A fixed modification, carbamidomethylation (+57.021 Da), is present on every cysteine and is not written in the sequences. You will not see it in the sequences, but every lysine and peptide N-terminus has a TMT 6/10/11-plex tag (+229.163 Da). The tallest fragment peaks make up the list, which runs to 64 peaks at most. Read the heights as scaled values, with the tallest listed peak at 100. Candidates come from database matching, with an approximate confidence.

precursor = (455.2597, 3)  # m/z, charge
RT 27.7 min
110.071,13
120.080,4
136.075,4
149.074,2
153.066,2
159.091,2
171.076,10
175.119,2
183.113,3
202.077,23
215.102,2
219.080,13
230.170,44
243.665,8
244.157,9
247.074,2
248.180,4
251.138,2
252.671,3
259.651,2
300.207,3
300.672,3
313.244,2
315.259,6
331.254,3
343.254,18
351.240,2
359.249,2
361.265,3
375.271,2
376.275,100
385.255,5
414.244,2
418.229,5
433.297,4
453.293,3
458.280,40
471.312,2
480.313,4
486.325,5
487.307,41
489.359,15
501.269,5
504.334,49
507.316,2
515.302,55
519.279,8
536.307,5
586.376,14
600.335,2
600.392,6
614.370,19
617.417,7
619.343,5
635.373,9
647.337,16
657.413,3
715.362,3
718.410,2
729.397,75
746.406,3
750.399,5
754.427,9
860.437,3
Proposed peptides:
1. LN(deam)GVDMQK	99%
Theoretical neutral mass: 1362.7583 Da; Precursor error: -0.7 ppm; Matched intensity: 71%; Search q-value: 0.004; Residues whose order the peaks leave open: none
Annotation: y1 376.275, y2 504.334, y2^2 252.671, y3 635.373, y4 750.399, b1 343.254, b2 458.280, b3 515.302, b4 614.370, b5 729.397, b6 860.437, y1-17 359.249, y2-18 486.325, y2-17^2 244.157, a1 315.259, a3 487.307, a4 586.376, internal-VD 215.102, internal-DM-28 219.080, internal-DM 247.074, cleaved tag 230.170

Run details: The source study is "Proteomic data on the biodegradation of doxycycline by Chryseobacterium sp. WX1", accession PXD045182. The sample is from Chryseobacterium sp. P567. Digestion protease: trypsin. Mass spectrometer Orbitrap Exploris 480, fragmentation HCD.